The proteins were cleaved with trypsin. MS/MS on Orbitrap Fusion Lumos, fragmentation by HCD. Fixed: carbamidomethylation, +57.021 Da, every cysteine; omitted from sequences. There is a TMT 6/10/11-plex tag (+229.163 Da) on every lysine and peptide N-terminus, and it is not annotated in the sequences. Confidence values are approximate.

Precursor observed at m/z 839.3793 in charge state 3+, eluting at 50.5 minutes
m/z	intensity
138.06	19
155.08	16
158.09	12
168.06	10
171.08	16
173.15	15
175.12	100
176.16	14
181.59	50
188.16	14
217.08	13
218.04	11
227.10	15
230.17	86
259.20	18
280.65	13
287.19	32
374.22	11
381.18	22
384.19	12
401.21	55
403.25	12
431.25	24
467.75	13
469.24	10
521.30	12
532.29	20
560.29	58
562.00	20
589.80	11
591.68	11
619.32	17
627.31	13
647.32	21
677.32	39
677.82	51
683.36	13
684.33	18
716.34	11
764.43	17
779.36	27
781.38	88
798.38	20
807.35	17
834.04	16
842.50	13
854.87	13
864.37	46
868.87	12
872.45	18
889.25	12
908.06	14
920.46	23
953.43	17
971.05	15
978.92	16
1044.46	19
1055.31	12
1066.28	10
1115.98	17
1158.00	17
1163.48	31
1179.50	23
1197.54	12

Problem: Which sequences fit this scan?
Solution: GSGESCGPSDSEAERPGPEPER, 99%

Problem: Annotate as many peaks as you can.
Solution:
  155.08 int GP
  158.09 y1-NH3
  175.12 y1
  217.08 int ES
  227.10 int PE
  230.17 intact tag
  259.20 a1
  287.19 b1
  374.22 b2
  381.18 int PGPE
  384.19 y3-NH3
  401.21 y3
  403.25 a3
  431.25 b3
  469.24 y8++
  532.29 a4
  560.29 b4
  619.32 a5
  627.31 y5
  647.32 b5
  677.32 y12++
  677.82 y12++ isotope
  684.33 y6
  779.36 a6
  781.38 y7
  807.35 b6
  864.37 b7
  920.46 y8-NH3
  978.92 y18++
  1163.48 b10

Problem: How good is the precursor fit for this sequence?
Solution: The calculated m/z is 839.3767, so the error is +3.0 ppm.

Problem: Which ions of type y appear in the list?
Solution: y1, y3, y5, y6, y7, y8, y12 and y18.

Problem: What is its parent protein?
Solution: Tectonin beta-propeller repeat-containing protein 1 (TECPR1, A0A8D0Z4A2), residues 489 to 510.

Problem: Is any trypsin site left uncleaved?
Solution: No.